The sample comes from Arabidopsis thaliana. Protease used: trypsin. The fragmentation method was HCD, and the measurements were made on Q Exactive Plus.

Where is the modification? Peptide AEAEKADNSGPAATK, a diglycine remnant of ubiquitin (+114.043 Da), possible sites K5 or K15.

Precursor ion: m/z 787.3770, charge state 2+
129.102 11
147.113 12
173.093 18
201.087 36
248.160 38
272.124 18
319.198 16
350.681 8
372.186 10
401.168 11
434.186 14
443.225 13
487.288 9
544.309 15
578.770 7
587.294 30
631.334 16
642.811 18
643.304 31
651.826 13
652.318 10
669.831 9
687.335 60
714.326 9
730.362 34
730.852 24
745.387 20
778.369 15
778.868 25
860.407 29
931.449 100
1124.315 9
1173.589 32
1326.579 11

K5 carries the modification: AEAEK[GG]ADNSGPAATK. Looking at y2 at 248.160, y9 at 860.407 and y10 at 931.449, the match is with K5, not with K15.

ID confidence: firm
Peak annotations:
y1-H2O 129.102
y1 147.113
a2 173.093
b2 201.087
y2 248.160
b3 272.124
y3 319.198
int(EK[GG]) 372.186
b4 401.168
int(AEK[GG]) 443.225
y5 487.288
y6 544.309
y11++ 587.294
y7 631.334
y12-H2O++ 642.811
b5 643.304
y12++ 651.826
y13++ 687.335
b14++ 714.326
y8 745.387
prec-H2O++ 778.369
prec-NH3++ 778.868
y9 860.407
y10 931.449
y11 1173.589
b13 1326.579